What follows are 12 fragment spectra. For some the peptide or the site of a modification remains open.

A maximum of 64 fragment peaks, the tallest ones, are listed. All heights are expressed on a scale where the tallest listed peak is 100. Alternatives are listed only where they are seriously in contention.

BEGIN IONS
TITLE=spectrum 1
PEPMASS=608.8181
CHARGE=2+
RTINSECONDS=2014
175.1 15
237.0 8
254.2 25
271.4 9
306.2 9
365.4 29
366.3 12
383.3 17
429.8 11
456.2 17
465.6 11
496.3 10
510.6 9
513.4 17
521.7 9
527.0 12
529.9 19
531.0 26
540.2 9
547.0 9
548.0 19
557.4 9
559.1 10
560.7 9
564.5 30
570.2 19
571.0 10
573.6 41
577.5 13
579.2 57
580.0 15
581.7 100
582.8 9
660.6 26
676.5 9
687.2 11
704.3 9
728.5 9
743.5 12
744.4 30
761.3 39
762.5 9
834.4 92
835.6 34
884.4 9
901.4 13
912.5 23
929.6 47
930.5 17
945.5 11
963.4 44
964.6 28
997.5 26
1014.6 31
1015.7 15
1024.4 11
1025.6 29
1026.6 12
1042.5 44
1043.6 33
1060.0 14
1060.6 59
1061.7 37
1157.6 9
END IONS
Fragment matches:
m/z 175.1: y1
m/z 254.2: b2
m/z 383.3: b3
m/z 456.2: y4
m/z 496.3: y5-NH3
m/z 513.4: y5
m/z 531.0: y9 2+
m/z 540.2: b4-NH3
m/z 704.3: b5
m/z 744.4: b6-NH3
m/z 761.3: b6
m/z 762.5: b6 isotope
m/z 834.4: y7
m/z 835.6: y7 isotope
m/z 901.4: a8
m/z 929.6: b8
m/z 930.5: b8 isotope
m/z 945.5: y8-H2O
m/z 963.4: y8
m/z 964.6: y8 isotope
m/z 1025.6: b9-NH3
m/z 1026.6: b9-NH3 isotope
m/z 1042.5: b9
m/z 1043.6: b9 isotope
m/z 1060.6: y9
m/z 1061.7: y9 isotope
Putative peptide: RPEC[Propionamide]FGPALR
Reliability: high
Alternatives: nothing close
Cleavages seen: 7 of 9
Order not fixed by the main ion series: C4-F5, P7-A8

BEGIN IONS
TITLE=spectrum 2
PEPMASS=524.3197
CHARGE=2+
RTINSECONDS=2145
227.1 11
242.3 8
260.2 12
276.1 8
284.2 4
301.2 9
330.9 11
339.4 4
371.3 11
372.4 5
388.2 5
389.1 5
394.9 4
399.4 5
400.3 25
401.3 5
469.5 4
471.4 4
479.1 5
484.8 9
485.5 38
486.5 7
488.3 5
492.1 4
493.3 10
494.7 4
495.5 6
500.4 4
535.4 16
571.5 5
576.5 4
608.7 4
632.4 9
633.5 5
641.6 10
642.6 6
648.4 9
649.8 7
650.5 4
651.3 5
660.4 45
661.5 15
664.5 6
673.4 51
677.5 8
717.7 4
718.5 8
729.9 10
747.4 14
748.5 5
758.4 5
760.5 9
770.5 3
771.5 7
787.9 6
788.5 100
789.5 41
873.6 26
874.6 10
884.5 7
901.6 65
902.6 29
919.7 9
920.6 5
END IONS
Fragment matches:
m/z 242.3: y2-H2O
m/z 260.2: y2
m/z 284.2: b2-NH3
m/z 301.2: b2
m/z 330.9: b5 2+
m/z 371.3: y3-NH3
m/z 388.2: y3
m/z 400.3: b3
m/z 401.3: b3 isotope
m/z 535.4: y4
m/z 632.4: a5
m/z 648.4: y5
m/z 660.4: b5
m/z 661.5: b5 isotope
m/z 747.4: y6
m/z 748.5: y6 isotope
m/z 760.5: a6
m/z 770.5: b6-H2O
m/z 771.5: b6-NH3
m/z 788.5: b6
m/z 789.5: b6 isotope
m/z 873.6: a7
m/z 884.5: b7-NH3
m/z 901.6: b7
m/z 902.6: b7 isotope
Putative peptide: [Carbamidomethyl]-SRVIFQLK
Reliability: moderate
Alternatives: nothing close

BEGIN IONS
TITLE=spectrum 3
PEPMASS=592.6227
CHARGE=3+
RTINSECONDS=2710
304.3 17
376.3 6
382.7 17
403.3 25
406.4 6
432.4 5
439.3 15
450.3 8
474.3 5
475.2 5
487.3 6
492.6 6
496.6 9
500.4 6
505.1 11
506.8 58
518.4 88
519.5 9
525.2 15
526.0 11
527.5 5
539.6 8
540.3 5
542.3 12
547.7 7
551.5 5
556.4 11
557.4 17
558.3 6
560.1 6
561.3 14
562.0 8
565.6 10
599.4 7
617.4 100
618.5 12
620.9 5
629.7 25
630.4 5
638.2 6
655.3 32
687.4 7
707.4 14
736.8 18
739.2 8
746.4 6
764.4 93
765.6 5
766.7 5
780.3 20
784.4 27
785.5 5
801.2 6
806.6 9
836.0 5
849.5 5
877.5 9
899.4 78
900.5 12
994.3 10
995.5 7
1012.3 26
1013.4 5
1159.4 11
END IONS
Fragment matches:
m/z 304.3: y2
m/z 382.7: y6 2+
m/z 403.3: y3
m/z 439.3: y7 2+
m/z 450.3: b7 2+
m/z 496.6: y8 2+
m/z 500.4: y4-H2O
m/z 506.8: b8 2+
m/z 518.4: y4
m/z 519.5: y4 isotope
m/z 525.2: b4-NH3
m/z 542.3: b4
m/z 561.3: y9 2+
m/z 599.4: y5-H2O
m/z 617.4: y5
m/z 618.5: y5 isotope
m/z 620.9: b10-H2O 2+
m/z 629.7: b10 2+
m/z 655.3: b5
m/z 687.4: b11 2+
m/z 736.8: b12 2+
m/z 746.4: y6-H2O
m/z 764.4: y6
m/z 784.4: b6
m/z 785.5: b6 isotope
m/z 877.5: y7
m/z 899.4: b7
m/z 900.5: b7 isotope
m/z 1159.4: b9
Putative peptide: [Carbamidomethyl]-LQNEIEDLM[Oxidation]VDVER
Reliability: moderate
Alternatives: nothing close

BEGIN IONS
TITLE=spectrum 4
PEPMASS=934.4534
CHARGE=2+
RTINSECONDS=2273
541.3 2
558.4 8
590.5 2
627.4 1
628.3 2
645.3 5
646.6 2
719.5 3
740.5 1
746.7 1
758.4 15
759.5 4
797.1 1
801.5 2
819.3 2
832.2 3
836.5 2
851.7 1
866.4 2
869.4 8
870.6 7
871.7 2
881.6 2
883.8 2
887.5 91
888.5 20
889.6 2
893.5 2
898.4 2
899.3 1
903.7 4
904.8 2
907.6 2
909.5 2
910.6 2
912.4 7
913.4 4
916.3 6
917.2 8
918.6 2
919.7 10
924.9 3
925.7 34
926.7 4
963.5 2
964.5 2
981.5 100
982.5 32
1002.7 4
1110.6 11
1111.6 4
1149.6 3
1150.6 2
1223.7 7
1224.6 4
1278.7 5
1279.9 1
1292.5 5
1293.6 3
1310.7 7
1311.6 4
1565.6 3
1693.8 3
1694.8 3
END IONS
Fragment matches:
m/z 558.4: y5
m/z 590.5: b5
m/z 645.3: y6
m/z 719.5: b6
m/z 758.4: y7
m/z 759.5: y7 isotope
m/z 866.4: b7
m/z 869.4: y8-H2O
m/z 887.5: y8
m/z 888.5: y8 isotope
m/z 925.7: parent-H2O 2+
m/z 963.5: b8-H2O
m/z 981.5: b8
m/z 982.5: b8 isotope
m/z 1002.7: y9
m/z 1110.6: b9
m/z 1111.6: b9 isotope
m/z 1149.6: y10
m/z 1150.6: y10 isotope
m/z 1223.7: b10
m/z 1224.6: b10 isotope
m/z 1278.7: y11
m/z 1279.9: y11 isotope
m/z 1310.7: b11
m/z 1311.6: b11 isotope
m/z 1693.8: b15
m/z 1694.8: b15 isotope
Putative peptide: [Carbamidomethyl]-AFTGREFDELSPSAQR
Reliability: moderate
Alternatives: nothing close

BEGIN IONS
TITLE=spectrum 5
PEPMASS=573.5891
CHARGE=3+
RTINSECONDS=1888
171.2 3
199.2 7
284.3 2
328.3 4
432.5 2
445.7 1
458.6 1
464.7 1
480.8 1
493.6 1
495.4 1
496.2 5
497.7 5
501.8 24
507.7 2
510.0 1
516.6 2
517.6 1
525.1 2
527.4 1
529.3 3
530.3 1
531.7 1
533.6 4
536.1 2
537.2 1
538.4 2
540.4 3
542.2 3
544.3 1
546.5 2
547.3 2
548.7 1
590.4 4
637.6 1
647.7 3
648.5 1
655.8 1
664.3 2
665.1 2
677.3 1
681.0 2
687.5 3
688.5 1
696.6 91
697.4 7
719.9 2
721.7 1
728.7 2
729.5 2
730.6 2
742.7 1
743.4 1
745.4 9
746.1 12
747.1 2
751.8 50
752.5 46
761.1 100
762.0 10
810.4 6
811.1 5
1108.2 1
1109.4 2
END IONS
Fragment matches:
m/z 171.2: a2
m/z 199.2: b2
m/z 328.3: b3
m/z 496.2: y4
m/z 501.8: y13-H2O 3+
m/z 540.4: b5
m/z 590.4: y10 2+
m/z 647.7: y11 2+
m/z 696.6: y12 2+
m/z 751.8: y13-H2O 2+
m/z 761.1: y13 2+
m/z 810.4: y14 2+
Putative peptide: VVEPDM[Oxidation]SAGFC[Propionamide]PDHK
Reliability: low
Alternatives: nothing close

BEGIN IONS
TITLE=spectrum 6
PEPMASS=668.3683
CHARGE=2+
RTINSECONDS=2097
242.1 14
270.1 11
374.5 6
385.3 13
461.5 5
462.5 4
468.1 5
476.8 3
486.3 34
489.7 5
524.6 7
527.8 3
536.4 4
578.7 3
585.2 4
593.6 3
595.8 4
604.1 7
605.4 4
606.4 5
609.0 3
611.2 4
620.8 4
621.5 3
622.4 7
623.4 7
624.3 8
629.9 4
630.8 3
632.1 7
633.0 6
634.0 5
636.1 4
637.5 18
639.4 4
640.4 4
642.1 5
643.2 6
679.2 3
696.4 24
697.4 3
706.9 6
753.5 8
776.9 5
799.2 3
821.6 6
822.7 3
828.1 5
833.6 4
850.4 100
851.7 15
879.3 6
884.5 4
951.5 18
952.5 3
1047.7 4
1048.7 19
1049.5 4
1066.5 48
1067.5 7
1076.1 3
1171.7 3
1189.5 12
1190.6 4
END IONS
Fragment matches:
m/z 242.1: a2 or y2-H2O
m/z 270.1: b2
m/z 385.3: b3
m/z 486.3: b4
m/z 622.4: b6-H2O
m/z 696.4: y6
m/z 697.4: y6 isotope
m/z 753.5: y7
m/z 850.4: y8
m/z 951.5: y9
m/z 952.5: y9 isotope
m/z 1048.7: y10-H2O or a10
m/z 1066.5: y10
m/z 1067.5: y10 isotope
m/z 1171.7: b11-H2O
m/z 1189.5: b11
m/z 1190.6: b11 isotope
Putative peptide: [Carbamidomethyl]-VLDTPGPPQNLK
Reliability: moderate
Alternatives: nothing close

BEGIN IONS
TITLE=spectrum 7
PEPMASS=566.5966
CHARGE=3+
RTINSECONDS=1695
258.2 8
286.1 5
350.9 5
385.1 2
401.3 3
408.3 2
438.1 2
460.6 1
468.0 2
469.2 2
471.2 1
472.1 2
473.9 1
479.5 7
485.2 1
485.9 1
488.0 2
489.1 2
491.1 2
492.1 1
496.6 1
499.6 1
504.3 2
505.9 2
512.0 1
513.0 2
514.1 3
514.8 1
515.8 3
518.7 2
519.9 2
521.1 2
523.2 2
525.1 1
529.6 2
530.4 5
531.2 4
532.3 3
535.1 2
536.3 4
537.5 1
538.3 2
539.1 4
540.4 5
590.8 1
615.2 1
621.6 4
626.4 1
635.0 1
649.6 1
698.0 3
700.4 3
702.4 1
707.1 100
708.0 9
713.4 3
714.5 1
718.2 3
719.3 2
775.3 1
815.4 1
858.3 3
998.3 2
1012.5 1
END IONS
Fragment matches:
m/z 258.2: a2
m/z 401.3: y3
m/z 700.4: y6
m/z 707.1: y12 2+
Putative peptide: [Carbamidomethyl]-DLPNRTEDPSDPER
Reliability: moderate
Alternatives: nothing close

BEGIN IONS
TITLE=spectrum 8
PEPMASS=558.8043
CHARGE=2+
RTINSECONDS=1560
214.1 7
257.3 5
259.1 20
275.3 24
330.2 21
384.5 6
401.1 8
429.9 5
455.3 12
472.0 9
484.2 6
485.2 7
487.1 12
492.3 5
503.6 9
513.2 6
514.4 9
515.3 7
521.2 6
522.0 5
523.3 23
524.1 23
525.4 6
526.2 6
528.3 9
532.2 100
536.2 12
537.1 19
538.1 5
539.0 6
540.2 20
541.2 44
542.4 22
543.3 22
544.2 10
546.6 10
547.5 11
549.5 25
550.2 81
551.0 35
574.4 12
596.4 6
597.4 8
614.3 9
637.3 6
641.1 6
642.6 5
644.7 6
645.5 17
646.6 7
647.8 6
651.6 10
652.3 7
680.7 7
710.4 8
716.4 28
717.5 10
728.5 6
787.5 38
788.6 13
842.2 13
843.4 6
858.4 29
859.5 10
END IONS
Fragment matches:
m/z 257.3: y2-H2O
m/z 259.1: b2
m/z 275.3: y2
m/z 330.2: b3
m/z 401.1: b4
m/z 429.9: y9 2+
m/z 455.3: b5-NH3
m/z 485.2: y4-H2O
m/z 503.6: y4
m/z 525.4: b6-H2O
m/z 550.2: parent-H2O 2+
m/z 574.4: y5
m/z 596.4: b7-H2O
m/z 597.4: b7-NH3
m/z 614.3: b7
m/z 645.5: y6
m/z 646.6: y6 isotope
m/z 710.4: b8-NH3
m/z 716.4: y7
m/z 717.5: y7 isotope
m/z 787.5: y8
m/z 788.6: y8 isotope
m/z 842.2: b9
m/z 843.4: b9 isotope
m/z 858.4: y9
m/z 859.5: y9 isotope
Putative peptide: [Carbamidomethyl]-SNAAAAALDKK
Reliability: low
Alternatives: nothing close

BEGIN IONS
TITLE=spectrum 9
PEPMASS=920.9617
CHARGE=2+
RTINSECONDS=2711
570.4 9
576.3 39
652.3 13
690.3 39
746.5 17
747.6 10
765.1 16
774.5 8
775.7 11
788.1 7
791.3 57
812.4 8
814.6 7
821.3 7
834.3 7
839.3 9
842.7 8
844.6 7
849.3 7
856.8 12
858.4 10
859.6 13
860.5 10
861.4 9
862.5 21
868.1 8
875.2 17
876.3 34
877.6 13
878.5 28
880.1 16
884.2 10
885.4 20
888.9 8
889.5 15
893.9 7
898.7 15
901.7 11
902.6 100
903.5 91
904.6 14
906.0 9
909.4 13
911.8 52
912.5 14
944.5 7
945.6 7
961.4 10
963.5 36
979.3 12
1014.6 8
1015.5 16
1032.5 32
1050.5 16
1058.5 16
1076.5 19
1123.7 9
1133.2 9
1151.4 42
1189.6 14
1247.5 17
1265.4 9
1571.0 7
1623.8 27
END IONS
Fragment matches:
m/z 576.3: y6
m/z 652.3: b6
m/z 690.3: y7
m/z 774.5: y8-NH3
m/z 791.3: y8
m/z 844.6: y9-H2O
m/z 862.5: y9
m/z 878.5: b8
m/z 911.8: parent-H2O 2+
m/z 945.6: y10-H2O
m/z 961.4: b9-H2O
m/z 963.5: y10
m/z 979.3: b9
m/z 1032.5: b10-H2O
m/z 1050.5: b10
m/z 1058.5: y11-H2O
m/z 1076.5: y11
m/z 1151.4: b11
m/z 1189.6: y12
m/z 1247.5: b12-H2O
m/z 1265.4: b12
m/z 1623.8: b16
Putative peptide: [Carbamidomethyl]-TDSGAYILTATNPGGFAK
Reliability: low
Alternatives: nothing close

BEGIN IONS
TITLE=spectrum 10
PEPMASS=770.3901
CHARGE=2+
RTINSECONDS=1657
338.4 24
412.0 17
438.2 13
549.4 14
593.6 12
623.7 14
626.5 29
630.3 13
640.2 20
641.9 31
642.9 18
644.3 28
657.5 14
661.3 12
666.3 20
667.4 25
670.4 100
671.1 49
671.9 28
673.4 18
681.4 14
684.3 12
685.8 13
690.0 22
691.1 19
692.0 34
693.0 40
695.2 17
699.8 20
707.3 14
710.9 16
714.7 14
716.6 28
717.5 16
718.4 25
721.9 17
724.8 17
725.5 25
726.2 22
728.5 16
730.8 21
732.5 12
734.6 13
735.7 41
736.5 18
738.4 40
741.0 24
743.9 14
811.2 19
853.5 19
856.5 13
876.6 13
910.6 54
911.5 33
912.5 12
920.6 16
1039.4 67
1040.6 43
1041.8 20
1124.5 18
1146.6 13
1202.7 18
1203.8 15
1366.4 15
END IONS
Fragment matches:
m/z 338.4: b3
m/z 626.5: y5
m/z 630.3: b5
m/z 670.4: y12 2+
m/z 725.5: y6
m/z 853.5: y8
m/z 910.6: y9
m/z 911.5: y9 isotope
m/z 1202.7: y11
m/z 1203.8: y11 isotope
Putative peptide: TVHYEGGAVSVH[Carbamidomethyl]AR
Reliability: moderate
Alternatives: nothing close

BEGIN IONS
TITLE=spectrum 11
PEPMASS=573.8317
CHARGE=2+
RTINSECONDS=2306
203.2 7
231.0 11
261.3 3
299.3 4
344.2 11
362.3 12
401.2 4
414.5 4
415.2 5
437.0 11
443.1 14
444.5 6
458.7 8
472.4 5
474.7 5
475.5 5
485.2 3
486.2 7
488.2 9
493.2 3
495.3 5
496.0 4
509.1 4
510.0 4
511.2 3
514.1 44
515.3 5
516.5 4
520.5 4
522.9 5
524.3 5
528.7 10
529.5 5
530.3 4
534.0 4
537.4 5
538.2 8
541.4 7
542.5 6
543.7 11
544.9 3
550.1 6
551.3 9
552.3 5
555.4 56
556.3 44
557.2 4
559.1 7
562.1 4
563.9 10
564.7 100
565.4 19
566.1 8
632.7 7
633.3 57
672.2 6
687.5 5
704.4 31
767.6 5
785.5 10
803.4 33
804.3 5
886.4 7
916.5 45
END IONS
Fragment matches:
m/z 203.2: a2
m/z 231.0: b2
m/z 261.3: y2
m/z 344.2: b3
m/z 362.3: y3
m/z 415.2: a4
m/z 443.1: b4
m/z 475.5: y4
m/z 514.1: b5
m/z 515.3: b5 isotope
m/z 564.7: parent-H2O 2+
m/z 633.3: y6
m/z 704.4: y7
m/z 767.6: b8-H2O
m/z 785.5: b8
m/z 803.4: y8
m/z 804.3: y8 isotope
m/z 886.4: b9
m/z 916.5: y9
Putative peptide: VMIVAGTLTNK
Reliability: very high
Alternatives: nothing close
Cleavages seen: 7 of 10
Termini: one end was not made by the enzyme
Order not fixed by the main ion series: V1-M2, G6-T7, N10-K11

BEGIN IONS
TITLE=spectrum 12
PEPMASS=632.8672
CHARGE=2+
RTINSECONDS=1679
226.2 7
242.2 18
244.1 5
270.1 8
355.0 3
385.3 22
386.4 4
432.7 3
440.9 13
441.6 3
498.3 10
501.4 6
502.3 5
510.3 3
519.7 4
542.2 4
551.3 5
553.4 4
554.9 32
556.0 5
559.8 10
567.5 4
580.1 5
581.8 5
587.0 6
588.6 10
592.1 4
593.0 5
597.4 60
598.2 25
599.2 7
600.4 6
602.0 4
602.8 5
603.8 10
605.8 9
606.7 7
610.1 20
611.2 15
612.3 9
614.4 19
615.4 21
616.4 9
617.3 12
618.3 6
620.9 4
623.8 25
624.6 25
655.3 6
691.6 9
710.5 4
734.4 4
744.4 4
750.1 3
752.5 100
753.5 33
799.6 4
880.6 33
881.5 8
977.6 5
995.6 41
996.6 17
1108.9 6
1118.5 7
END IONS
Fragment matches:
m/z 242.2: a2
m/z 270.1: b2
m/z 385.3: b3
m/z 440.9: y9 2+
m/z 498.3: y10 2+
m/z 501.4: y5
m/z 554.9: y11 2+
m/z 559.8: b11 2+
m/z 610.1: b5
m/z 623.8: parent-H2O 2+
m/z 655.3: y7
m/z 734.4: y8-H2O
m/z 752.5: y8
m/z 753.5: y8 isotope
m/z 880.6: y9
m/z 881.5: y9 isotope
m/z 977.6: y10-H2O
m/z 995.6: y10
m/z 996.6: y10 isotope
m/z 1118.5: b11
Putative peptide: [Carbamidomethyl]-VLDKPGPPASVK
Reliability: high
Alternatives: nothing close
Cleavages seen: 7 of 11
Order not fixed by the main ion series: G6-P7, P8-V11

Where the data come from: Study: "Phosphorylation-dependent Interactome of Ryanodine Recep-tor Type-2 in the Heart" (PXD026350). Origin (species): Mus musculus. The study maps proteins that bind the cardiac ryanodine receptor RyR2 in mouse ventricles and asks how phosphorylation at serine 2814 changes these interactions. Wild-type ventricular lysates were pulled down with anti-RyR2 antibody, IgG isotype control or beads only. Parallel anti-RyR2 pull-downs were done from wild-type, S2814A (non-phosphorylatable) and S2814D (phosphomimetic) knock-in mice. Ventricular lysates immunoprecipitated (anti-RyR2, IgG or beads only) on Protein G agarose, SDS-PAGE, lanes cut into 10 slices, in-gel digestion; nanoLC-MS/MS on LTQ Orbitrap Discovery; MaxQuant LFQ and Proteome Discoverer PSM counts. Conditions of this sample: material: heart ventricle lysate; treatment: anti-RyR2 antibody. The proteins underwent trypsin digestion. Which instrument and fragmentation? LTQ Orbitrap Discovery and CID. Fragment m/z values are accurate only to about 0.5.